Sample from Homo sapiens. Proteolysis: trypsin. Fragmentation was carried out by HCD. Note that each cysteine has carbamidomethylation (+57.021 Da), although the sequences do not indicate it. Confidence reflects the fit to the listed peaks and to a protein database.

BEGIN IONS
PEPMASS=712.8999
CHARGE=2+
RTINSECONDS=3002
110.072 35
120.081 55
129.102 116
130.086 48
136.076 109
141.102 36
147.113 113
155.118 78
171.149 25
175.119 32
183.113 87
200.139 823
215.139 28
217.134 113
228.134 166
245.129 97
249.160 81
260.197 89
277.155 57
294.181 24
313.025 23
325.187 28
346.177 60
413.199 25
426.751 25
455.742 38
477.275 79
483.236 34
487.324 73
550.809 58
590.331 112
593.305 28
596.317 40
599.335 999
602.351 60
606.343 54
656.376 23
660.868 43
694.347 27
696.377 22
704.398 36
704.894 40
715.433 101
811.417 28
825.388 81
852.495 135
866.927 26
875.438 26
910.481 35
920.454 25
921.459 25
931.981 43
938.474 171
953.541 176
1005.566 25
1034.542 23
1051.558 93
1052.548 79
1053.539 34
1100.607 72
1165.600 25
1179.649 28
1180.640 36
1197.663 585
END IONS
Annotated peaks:
m/z 147.113: y1
m/z 260.197: y2
m/z 487.324: y4
m/z 602.351: y5
m/z 715.433: y6
m/z 852.495: y7
m/z 426.751: y7^2
m/z 953.541: y8
m/z 477.275: y8^2
m/z 1100.607: y9
m/z 550.809: y9^2
m/z 1197.663: y10
m/z 599.335: y10^2
m/z 228.134: b2
m/z 325.187: b3
m/z 938.474: b8
m/z 1165.600: b10
m/z 129.102: y1-H2O
m/z 130.086: y1-NH3
m/z 1179.649: y10-H2O
m/z 1180.640: y10-NH3
m/z 590.331: y10-H2O^2
m/z 200.139: a2
m/z 910.481: a8
m/z 217.134: internal-PF-CO
m/z 245.129: internal-PF
m/z 346.177: internal-PFT
m/z 483.236: internal-PFTH
m/z 596.317: internal-PFTHL
m/z 110.072: immonium H
m/z 120.081: immonium F
Sequences that fit:
1. NIPFTHLDNILK | 98%
PTMs: none
Mass error: +2.0 ppm
Bond coverage: 9 of 11
Protein: Trem-like transcript 2 protein (TREML2, Q5T2D2)
Taxon: Homo sapiens
Neutral mass: 1423.785 Da
Order not shown by the fragments: N1-I2, N9-I10